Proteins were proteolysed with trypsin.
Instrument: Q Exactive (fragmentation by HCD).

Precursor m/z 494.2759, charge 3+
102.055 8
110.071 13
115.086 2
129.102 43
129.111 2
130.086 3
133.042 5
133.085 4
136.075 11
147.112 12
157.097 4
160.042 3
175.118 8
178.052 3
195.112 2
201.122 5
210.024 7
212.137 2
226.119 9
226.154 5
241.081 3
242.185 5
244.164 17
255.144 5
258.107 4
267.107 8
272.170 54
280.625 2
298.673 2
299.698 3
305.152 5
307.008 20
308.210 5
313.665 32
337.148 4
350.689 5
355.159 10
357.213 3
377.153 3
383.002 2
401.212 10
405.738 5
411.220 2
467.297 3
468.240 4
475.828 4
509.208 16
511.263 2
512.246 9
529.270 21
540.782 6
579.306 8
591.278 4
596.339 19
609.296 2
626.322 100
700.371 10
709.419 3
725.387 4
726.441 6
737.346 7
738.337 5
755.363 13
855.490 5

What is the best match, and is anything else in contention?
KLKDLQEPQEPR
ID confidence: 99%

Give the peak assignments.
102.055 immonium E, 175.118 y1, 226.119 internal-PQ, 242.185 b2, 255.144 y2-NH3, 258.107 internal-QE, 272.170 y2, 299.698 b5++, 305.152 y5-NH3++, 313.665 y5++, 337.148 internal-QEP-H2O, 355.159 internal-QEP, 357.213 internal-LKD, 401.212 y3, 467.297 b4-H2O, 468.240 internal-LQEP, 511.263 y4-H2O, 512.246 y4-NH3, 529.270 y4, 609.296 y5-NH3, 626.322 y5, 709.419 b6-NH3, 726.441 b6, 738.337 y6-NH3, 755.363 y6, 855.490 b7

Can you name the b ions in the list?
b2, b5, b6 and b7.

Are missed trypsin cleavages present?
missed=2; after K1 and K3.